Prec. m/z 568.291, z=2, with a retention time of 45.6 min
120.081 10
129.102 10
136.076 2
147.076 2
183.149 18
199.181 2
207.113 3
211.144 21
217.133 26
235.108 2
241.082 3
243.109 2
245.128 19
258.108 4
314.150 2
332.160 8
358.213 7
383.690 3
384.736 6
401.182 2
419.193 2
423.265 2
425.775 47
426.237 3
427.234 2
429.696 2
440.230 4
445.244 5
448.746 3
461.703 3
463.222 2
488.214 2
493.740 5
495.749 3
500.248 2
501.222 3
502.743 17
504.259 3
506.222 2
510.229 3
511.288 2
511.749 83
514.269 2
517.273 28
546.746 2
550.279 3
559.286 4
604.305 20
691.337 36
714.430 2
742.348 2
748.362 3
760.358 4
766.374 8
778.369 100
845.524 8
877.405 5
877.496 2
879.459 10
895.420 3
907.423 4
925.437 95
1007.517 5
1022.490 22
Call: LPFSSSPSRSA, high
Mods: none
Molecular formula: C49H78N14O17
Theoretical neutral mass: 1134.5669 Da
Bonds covered: 6 of 10
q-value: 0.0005
Protein match: Sorbin and SH3 domain-containing protein 1 (SORBS1, Q9BX66)
Peak annotations: {"120.08": "imm F", "183.15": "a2", "207.11": "int FS-CO", "211.14": "b2", "217.13": "int PF-CO", "235.11": "int FS", "245.13": "int PF", "314.15": "int PFS-H2O", "332.16": "int PFS", "358.21": "b3", "419.19": "int PFSS", "427.23": "b4-H2O", "445.24": "b4", "463.22": "y9²⁺", "500.25": "y5-NH3", "502.74": "y10-H2O²⁺", "506.22": "int PFSSS", "511.75": "y10²⁺", "514.27": "b5-H2O", "517.27": "y5", "559.29": "precursor-H2O²⁺", "604.31": "y6", "691.34": "y7", "760.36": "y8-H2O", "778.37": "y8", "907.42": "y9-H2O", "925.44": "y9", "1022.49": "y10"}

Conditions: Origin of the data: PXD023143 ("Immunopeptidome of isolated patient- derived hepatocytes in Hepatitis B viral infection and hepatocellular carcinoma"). The biological source of the sample is Homo sapiens. The sample: extract: HLA-I bound peptides (immunoprecipitation). Protease digestion: not performed. These are HCD spectra acquired on Orbitrap Fusion Lumos.